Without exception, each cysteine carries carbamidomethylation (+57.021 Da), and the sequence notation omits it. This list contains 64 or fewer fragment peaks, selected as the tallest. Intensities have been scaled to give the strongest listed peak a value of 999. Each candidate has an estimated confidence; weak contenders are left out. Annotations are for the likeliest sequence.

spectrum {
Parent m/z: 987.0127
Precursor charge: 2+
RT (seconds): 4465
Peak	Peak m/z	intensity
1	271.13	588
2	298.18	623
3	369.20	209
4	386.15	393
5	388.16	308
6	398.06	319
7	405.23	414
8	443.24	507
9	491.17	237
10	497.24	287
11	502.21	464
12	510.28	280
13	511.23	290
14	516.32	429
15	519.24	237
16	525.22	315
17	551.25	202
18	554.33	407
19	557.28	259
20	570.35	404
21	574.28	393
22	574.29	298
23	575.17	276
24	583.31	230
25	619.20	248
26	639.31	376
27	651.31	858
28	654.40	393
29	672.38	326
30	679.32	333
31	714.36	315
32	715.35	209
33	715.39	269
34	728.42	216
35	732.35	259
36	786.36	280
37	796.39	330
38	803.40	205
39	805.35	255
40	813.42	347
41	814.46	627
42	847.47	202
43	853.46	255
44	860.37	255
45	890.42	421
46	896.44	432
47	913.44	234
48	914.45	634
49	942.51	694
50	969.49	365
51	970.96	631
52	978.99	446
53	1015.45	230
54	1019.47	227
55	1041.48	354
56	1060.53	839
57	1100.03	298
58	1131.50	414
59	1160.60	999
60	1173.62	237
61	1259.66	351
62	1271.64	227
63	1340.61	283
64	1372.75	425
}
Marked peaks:
ion	m/z
y11	1160.60
y12 +V	1259.66
y13 +L	1372.75
b4	388.16
b5 +N	502.21
b7 +VL	714.36
b8 +V	813.42
b8-NH3	796.39
Assignment: ACGVNVLVDNAETLLGATR
How sure: good, 90%
PTMs: only the fixed ones; Formula: C82H141N25O29S; Error: +3.1 ppm; Explained intensity: 15%; Backbone bonds with an ion: 5 of 18; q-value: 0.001; From protein: proline dehydrogenase (CHLRE_16g648350v5, A0A2K3CSN7); Location: 252-270; Species: Chlamydomonas reinhardtii; Measured neutral mass: 1972.011 Da; Order not shown by the fragments: A1-V4, D9-R19

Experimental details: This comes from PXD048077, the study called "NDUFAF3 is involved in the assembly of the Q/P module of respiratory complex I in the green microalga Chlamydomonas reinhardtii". Organism: Chlamydomonas reinhardtii. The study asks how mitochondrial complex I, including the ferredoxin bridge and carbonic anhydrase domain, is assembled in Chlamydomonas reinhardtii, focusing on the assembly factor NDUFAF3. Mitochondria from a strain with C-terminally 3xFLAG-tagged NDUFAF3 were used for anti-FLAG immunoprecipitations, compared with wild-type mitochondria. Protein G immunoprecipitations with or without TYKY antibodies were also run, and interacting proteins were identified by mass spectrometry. Experimental condition: material: purified mitochondria; extract: immunoprecipitation eluate. The protease used was trypsin. Recorded on Q Exactive.